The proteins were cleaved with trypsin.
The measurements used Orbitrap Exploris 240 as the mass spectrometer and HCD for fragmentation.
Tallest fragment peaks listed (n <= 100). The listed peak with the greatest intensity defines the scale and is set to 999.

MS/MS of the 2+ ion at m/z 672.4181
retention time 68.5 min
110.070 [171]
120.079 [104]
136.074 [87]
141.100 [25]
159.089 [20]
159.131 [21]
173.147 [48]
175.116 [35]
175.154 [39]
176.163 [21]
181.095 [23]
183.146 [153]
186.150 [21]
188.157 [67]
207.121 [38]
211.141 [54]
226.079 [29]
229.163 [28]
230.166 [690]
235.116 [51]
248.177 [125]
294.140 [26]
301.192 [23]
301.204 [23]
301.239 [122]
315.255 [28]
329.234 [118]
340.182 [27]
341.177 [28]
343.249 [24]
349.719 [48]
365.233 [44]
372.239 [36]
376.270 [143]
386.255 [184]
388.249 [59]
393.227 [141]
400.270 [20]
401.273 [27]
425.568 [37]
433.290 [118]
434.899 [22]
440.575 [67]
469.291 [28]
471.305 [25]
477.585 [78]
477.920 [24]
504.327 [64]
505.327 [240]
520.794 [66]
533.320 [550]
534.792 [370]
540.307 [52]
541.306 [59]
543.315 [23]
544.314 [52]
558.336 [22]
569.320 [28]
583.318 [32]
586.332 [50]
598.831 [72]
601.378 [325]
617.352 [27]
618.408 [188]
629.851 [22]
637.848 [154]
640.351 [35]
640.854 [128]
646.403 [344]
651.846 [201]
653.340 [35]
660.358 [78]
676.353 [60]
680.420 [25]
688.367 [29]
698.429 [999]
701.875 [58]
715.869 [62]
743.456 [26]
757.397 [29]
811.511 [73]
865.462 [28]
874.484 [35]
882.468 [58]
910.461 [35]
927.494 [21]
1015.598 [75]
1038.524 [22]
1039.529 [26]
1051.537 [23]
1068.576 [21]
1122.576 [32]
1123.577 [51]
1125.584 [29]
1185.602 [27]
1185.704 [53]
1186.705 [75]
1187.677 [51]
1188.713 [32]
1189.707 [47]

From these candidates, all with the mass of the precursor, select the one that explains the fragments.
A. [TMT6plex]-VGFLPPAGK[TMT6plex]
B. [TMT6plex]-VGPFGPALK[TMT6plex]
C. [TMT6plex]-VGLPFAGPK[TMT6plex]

It's A: [TMT6plex]-VGFLPPAGK[TMT6plex]. A count of matched b and y ions gives 14 for A, 4 for B and 7 for C.

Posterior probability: 0.99
Peak annotations: {"imm F": 120.079, "int LP-CO": 183.146, "int LP": 211.141, "cleaved tag": 230.166, "y4²⁺": 301.192, "a1": 301.239, "b1": 329.234, "y5²⁺": 349.719, "y1": 376.270, "b2": 386.255, "y2": 433.290, "y3": 504.327, "a3": 505.327, "b3": 533.320, "y4": 601.378, "a4": 618.408, "b4": 646.403, "y5": 698.429, "b5": 743.456, "y6": 811.511, "y8": 1015.598}